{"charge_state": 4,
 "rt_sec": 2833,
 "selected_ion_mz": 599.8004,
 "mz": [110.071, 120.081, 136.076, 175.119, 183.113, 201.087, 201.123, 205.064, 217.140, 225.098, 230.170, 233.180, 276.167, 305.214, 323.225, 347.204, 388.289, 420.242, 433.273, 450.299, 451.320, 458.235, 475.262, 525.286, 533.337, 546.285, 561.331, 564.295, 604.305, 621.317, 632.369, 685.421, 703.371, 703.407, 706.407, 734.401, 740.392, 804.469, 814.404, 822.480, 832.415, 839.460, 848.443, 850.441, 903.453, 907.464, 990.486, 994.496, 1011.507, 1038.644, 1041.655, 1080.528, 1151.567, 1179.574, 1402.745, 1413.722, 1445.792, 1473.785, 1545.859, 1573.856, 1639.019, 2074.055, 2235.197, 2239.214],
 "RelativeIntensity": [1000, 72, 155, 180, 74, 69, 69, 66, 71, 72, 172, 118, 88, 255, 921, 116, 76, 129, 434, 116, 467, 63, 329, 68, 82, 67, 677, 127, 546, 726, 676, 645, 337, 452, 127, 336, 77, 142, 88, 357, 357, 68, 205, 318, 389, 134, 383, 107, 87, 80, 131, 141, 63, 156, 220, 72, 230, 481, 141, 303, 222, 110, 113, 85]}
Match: [TMTpro]-QQAAM[Oxidation]GSQGNLSAEVEQATR [99%]
Mass error: +0.1 ppm; Stretches of unproven order: Q8-G9, N10-L11
Fragment ions: b2 = 561.33, b3 = 632.37, y5 = 604.31, b4 = 703.41, b1 = 433.27, y8 = 903.45, y9 = 990.49, y7 = 832.42, y6 = 703.37, y4 = 475.26, b5 = 850.44, cleaved tag = 305.21, y1 = 175.12, b9 = 1179.57, b6 = 907.46, y3 = 347.20, b7 = 994.50, y7-H2O = 814.40, y2 = 276.17, a2 = 533.34, y4-NH3 = 458.24

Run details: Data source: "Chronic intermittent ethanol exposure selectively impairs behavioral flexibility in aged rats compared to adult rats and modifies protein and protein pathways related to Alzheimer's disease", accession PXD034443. Species: Rattus norvegicus. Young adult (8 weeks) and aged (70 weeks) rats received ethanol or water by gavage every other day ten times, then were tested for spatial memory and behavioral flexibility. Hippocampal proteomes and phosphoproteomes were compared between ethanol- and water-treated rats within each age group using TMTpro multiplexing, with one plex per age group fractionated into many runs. Proteolysis was carried out with trypsin. The instrument in this experiment was Q Exactive HF.